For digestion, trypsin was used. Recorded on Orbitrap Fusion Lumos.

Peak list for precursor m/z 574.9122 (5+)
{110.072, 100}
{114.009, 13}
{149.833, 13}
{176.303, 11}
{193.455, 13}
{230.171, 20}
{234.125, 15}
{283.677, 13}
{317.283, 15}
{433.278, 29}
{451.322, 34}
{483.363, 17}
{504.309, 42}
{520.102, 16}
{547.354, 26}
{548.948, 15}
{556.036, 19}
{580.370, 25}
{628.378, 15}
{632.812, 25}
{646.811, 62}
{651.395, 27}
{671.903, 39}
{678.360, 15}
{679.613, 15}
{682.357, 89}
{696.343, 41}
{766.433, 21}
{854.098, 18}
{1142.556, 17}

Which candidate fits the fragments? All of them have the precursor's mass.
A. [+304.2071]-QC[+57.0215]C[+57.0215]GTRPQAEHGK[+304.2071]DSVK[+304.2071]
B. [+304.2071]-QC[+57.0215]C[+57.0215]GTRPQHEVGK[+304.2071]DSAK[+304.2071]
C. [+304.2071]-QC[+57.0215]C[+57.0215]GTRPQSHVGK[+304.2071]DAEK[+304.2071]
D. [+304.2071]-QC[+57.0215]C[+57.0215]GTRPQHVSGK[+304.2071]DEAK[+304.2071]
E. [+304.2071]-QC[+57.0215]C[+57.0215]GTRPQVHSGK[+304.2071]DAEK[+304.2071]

E, which is [+304.2071]-QC[+57.0215]C[+57.0215]GTRPQVHSGK[+304.2071]DAEK[+304.2071]. b and y ions matched to peaks: 3 for A, 3 for B, 7 for C, 7 for D and 9 for E.

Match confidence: secure
What each peak is: imm. H (110.072) | b1 (433.278) | y1 (451.322) | y2 (580.370) | y6 2+ (628.378) | b8 2+ (646.811) | y3 (651.395) | y7 2+ (671.903) | b9 2+ (696.343) | y4 (766.433)